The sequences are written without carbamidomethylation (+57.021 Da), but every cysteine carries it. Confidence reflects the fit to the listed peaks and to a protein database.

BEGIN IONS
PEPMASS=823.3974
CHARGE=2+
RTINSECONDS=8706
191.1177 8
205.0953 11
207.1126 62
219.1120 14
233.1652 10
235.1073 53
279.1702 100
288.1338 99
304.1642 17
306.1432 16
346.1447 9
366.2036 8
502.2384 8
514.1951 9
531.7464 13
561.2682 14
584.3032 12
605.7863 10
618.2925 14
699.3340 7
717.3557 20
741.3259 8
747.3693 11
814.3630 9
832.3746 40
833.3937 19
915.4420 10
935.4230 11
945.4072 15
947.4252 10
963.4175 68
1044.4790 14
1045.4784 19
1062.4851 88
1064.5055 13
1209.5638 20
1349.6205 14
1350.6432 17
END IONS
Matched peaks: [(279.17, "y2"), (366.20, "y3"), (584.30, "y5"), (205.10, "b2"), (304.16, "b3"), (561.27, "b5"), (618.29, "b6"), (717.36, "b7"), (832.37, "b8"), (963.42, "b9"), (1062.49, "b10"), (1209.56, "b11"), (699.33, "b7-H2O"), (814.36, "b8-H2O"), (945.41, "b9-H2O"), (1044.48, "b10-H2O"), (1045.48, "b10-NH3"), (1349.62, "b13-H2O"), (935.42, "a9"), (191.12, "internal FA-CO"), (207.11, "internal SF-CO"), (219.11, "internal FA"), (235.11, "internal SF"), (288.13, "internal FAS-H2O"), (306.14, "internal FAS"), (346.14, "internal VDM")]
Sequence: FGVEQGVDMVFASFI - confident
Modifications: none | Precursor error: -3.4 ppm | Bond coverage: 11 of 14 | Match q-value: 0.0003 | Cleavage: one end was not made by the enzyme

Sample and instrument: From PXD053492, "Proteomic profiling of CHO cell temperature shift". The sample was sourced from Cricetulus griseus. Conditions of this sample: strain: CHO-K1 (monoclonal antibody producing); material: cells; medium: SFM-II; treatment: temperature shift to 31 °C. Digested with trypsin. Measured on Orbitrap Eclipse (HCD).